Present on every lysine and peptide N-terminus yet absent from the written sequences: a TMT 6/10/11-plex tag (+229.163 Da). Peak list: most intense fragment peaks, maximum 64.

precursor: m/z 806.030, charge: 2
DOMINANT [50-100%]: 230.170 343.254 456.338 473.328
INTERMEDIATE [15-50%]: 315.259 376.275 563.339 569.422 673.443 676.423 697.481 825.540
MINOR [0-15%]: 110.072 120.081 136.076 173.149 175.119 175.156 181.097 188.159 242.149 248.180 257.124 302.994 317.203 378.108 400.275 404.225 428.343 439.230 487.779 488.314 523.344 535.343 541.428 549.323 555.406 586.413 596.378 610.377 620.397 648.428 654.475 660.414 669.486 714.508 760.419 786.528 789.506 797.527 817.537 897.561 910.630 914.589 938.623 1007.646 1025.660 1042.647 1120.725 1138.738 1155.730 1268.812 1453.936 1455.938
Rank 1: LLLQQISLPK (confidence 99%)
Theoretical neutral mass: 1610.0537 Da | Intensity explained: 69% | Stretches of unproven order: none
Assigned peaks: 376.275 = y1 | 473.328 = y2 | 586.413 = y3 | 673.443 = y4 | 786.528 = y5 | 914.589 = y6 | 1042.647 = y7 | 1155.730 = y8 | 1268.812 = y9 | 343.254 = b1 | 456.338 = b2 | 569.422 = b3 | 697.481 = b4 | 825.540 = b5 | 938.623 = b6 | 1025.660 = b7 | 1138.738 = b8 | 897.561 = y6-17 | 1007.646 = b7-18 | 1120.725 = b8-18 | 315.259 = a1 | 428.343 = a2 | 541.428 = a3 | 669.486 = a4 | 910.630 = a6 | 797.527 = prec-17^2+ | 242.149 = int LQ | 257.124 = int QQ | 230.170 = whole tag

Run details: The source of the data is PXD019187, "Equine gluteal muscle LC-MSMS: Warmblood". The sample was taken from Equus caballus. Snap-frozen gluteal muscle in RIPA buffer; FASP trypsin digest; C18 desalting; TMT10 labelling, pooled; OFFGEL fractionation into 12 fractions; EASY-nLC 1200 C18 nano-LC; Q Exactive HF-X, top 20 HCD. Experimental condition: strain: Warmblood; material: gluteus medius muscle; mixed groups: myofibrillar myopathy and control horses in one TMT10 set; extract: RIPA buffer protein extract, tryptic peptides. Proteolysis: trypsin.